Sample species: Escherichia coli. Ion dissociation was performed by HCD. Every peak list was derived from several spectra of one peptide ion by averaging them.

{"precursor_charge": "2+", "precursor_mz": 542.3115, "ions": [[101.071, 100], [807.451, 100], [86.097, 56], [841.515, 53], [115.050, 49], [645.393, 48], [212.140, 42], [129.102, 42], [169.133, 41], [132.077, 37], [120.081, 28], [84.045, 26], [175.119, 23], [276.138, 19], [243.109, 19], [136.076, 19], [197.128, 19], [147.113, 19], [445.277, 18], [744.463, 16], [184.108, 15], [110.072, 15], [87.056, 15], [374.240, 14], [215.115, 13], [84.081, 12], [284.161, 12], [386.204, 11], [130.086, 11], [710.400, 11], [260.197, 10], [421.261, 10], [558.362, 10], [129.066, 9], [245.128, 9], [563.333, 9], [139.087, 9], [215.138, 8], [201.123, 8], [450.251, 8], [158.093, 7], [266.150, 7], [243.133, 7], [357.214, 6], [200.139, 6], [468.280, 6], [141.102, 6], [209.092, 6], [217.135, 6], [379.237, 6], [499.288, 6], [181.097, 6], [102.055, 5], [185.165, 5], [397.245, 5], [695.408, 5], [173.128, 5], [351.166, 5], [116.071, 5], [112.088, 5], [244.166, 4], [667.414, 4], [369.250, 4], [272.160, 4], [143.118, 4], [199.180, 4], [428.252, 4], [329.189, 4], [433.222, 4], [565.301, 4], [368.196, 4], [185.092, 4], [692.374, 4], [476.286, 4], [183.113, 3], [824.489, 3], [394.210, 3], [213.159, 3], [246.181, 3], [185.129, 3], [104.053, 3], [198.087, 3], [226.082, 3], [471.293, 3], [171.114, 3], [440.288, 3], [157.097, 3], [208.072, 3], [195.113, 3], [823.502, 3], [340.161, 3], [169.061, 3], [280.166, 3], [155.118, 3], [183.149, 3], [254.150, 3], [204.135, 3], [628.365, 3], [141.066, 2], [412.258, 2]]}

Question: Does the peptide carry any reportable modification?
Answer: No, none to report.

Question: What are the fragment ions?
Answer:
101.07: immonium Q
86.10: immonium L/I
841.52: y8
115.05: b2
645.39: y6
129.10: y1-H2O
84.05: immonium Q-NH3
243.11: b3
147.11: y1
445.28: y4
744.46: y7
87.06: a2
374.24: y3
215.12: a3
84.08: immonium K-NH3
284.16: internal PVS
386.20: internal SLAN
130.09: y1-NH3
260.20: y2
421.26: y8(2+)
558.36: y5
266.15: internal PVS-H2O
357.21: y3-NH3
468.28: internal PVSLA
397.25: internal PVSL
272.16: internal SLA
428.25: y4-NH3
692.37: b8-H2O
476.29: y9-H2O(2+)
824.49: y8-NH3
226.08: b3-NH3
823.50: y8-H2O
340.16: b4
254.15: internal SLA-H2O
628.37: y6-NH3
412.26: y8-H2O(2+)

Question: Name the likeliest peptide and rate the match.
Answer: GGQPVSLANLK (near certain)